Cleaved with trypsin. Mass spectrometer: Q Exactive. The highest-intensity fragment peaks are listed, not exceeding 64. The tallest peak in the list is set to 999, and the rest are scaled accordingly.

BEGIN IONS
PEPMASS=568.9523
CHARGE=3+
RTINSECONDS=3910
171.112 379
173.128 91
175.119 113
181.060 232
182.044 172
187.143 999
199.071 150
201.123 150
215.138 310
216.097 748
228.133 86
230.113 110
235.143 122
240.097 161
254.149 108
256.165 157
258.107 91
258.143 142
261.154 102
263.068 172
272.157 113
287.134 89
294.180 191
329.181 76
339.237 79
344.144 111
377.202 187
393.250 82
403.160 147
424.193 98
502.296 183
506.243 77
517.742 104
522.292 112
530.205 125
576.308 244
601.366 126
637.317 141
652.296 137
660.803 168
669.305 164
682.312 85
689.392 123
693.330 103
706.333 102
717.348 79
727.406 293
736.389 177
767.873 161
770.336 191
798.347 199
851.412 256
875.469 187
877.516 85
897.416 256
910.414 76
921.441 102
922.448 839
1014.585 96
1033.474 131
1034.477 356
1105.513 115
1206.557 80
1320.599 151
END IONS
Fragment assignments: none
ID: unassigned